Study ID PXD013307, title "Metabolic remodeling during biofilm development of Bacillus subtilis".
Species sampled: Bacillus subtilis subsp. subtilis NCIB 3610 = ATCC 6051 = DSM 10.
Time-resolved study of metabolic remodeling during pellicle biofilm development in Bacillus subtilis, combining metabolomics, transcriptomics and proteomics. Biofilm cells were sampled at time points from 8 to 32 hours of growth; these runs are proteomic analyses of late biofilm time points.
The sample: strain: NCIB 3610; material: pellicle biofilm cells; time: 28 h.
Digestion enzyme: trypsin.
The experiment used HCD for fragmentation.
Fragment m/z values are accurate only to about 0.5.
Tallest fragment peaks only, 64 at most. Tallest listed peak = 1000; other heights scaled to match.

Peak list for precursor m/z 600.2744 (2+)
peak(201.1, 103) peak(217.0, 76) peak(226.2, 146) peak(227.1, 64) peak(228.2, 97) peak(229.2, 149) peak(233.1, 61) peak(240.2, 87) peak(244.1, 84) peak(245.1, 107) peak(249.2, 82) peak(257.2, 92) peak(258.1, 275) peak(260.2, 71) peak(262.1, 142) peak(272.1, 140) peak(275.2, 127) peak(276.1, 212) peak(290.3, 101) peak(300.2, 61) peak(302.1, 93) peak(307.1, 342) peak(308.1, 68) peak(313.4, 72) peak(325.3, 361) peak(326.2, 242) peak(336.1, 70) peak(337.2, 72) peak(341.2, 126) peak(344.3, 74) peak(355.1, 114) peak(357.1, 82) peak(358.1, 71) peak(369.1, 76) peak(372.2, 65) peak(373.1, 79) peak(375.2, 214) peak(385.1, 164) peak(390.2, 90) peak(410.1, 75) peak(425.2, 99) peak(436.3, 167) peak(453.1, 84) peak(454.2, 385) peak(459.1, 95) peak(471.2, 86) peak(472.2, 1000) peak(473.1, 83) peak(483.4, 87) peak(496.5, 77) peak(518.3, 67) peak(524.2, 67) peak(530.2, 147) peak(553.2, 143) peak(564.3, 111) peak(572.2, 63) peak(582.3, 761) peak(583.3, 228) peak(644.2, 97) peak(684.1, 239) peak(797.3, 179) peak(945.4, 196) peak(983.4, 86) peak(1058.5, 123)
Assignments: b2 217.0, y2-H2O 257.2, y2-NH3 258.1, y2 275.2, y3-H2O 372.2, y3-NH3 373.1, a3 375.2, b3-H2O 385.1, y3 390.2, y4 553.2, y5 684.1, y6 797.3, y7 983.4
Call: DTWLMYDQK (90%)
PTMs: none
Calculated mass: 1198.5329 Da
Error: +1.2 ppm
Intensity explained: 19%
Protein match: Uncharacterized HTH-type transcriptional regulator YraN (yraN, O07906)
Protein positions: 259-267
Observed mass: 1198.534 Da
Residues the ladder does not order: D1-T2, Q8-K9